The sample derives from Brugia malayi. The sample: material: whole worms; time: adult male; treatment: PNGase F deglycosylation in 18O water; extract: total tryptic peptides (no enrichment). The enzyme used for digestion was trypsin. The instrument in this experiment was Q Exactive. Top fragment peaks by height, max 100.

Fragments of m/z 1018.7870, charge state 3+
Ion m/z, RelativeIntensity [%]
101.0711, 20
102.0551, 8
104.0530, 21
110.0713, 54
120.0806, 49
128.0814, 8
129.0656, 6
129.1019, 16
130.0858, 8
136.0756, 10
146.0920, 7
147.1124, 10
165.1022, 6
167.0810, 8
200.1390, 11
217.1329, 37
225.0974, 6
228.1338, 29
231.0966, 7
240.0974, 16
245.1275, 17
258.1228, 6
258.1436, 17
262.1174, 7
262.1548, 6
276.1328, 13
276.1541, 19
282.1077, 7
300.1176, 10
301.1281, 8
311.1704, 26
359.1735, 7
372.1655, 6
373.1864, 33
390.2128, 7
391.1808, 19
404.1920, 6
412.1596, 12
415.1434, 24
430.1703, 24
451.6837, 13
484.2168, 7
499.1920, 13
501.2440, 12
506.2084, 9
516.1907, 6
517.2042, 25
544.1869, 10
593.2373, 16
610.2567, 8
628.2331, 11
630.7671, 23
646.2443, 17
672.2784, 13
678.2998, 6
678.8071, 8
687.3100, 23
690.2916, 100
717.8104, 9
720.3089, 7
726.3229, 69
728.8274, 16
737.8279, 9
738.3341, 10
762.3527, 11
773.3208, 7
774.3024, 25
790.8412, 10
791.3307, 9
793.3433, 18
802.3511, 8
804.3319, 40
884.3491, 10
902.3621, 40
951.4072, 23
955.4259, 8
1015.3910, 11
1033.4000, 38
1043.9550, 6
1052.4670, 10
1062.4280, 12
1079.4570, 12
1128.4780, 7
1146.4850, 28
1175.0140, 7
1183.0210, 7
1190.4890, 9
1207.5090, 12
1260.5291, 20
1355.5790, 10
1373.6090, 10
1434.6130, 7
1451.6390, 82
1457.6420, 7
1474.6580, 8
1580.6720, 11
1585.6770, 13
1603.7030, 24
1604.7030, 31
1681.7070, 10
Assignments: 147.1124 -> y1 +K, 276.1541 -> y2 +E, 391.1808 -> y3 +D, 506.2084 -> y4 +D, 593.2373 -> y5 +S, 690.2916 -> y6 +P, 804.3319 -> y7 +N, 951.4072 -> y8 +F, 1079.4570 -> y9 +Q, 1207.5090 -> y10 +Q, 1451.6390 -> y12 +PF, 726.3229 -> y12++, 1580.6720 -> y13 +E, 790.8412 -> y13++, 1681.7070 -> y14 +T, 430.1703 -> b3 +EYH, 517.2042 -> b4 +S, 646.2443 -> b5 +E, 774.3024 -> b6 +Q, 902.3621 -> b7 +Q, 451.6837 -> b7++, 1033.4000 -> b8 +M, 1146.4850 -> b9 +I, 1260.5291 -> b10 +N, 630.7671 -> b10++, 1373.6090 -> b11 +L, 687.3100 -> b11++, 1474.6580 -> b12 +T, 737.8279 -> b12++, 1603.7030 -> b13 +E, 802.3511 -> b13++, 1052.4670 -> b17++, 1183.0210 -> b19++ +FN, 129.1019 -> y1-H2O, 130.0858 -> y1-NH3, 258.1436 -> y2-H2O, 672.2784 -> y6-H2O, 1062.4280 -> y9-NH3, 1190.4890 -> y10-NH3, 1434.6130 -> y12-NH3, 717.8104 -> y12-NH3++, 412.1596 -> b3-H2O, 499.1920 -> b4-H2O, 628.2331 -> b5-H2O, 884.3491 -> b7-H2O, 1015.3910 -> b8-H2O, 1128.4780 -> b9-H2O, 678.2998 -> b11-H2O++, 1457.6420 -> b12-NH3, 728.8274 -> b12-H2O++, 1585.6770 -> b13-H2O, 793.3433 -> b13-H2O++, 1043.9550 -> b17-NH3++, 102.0551 -> a1, 200.1390 -> IN-CO internal, 217.1329 -> PF-CO internal, 225.0974 -> HS internal, 228.1338 -> IN internal, 231.0966 -> TE internal, 245.1275 -> PF internal, 262.1174 -> FN internal, 276.1328 -> FQ internal, 282.1077 -> PSD-H2O internal, 300.1176 -> PSD internal, 301.1281 -> YH internal, 359.1735 -> MIN internal, 373.1864 -> QMI internal, 404.1920 -> FQQ internal, 415.1434 -> PSDD internal, 501.2440 -> QQMI internal, 544.1869 -> PSDDE internal, 762.3527 -> PFQQFN internal, 101.0711 -> imm. Q, 104.0530 -> imm. M, 110.0713 -> imm. H, 120.0806 -> imm. F, 136.0756 -> imm. Y, 678.8071 -> b11-H2O++ isotope, 738.3341 -> b12++ isotope, 1604.7030 -> b13 isotope
Putative peptide: EYHSEQQMINLTEPFQQFNPSDDEK
How sure: secure
Molecular formula: C132H192N34O48S
Calculated mass: 3053.3349 Da
Error: +1.4 ppm
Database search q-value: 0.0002
Protein match: Bm7991 (Bm7991, A0A4E9EPM0)
Location: 132-156
Protein's organism: Brugia malayi
Measured neutral mass: 3053.339 Da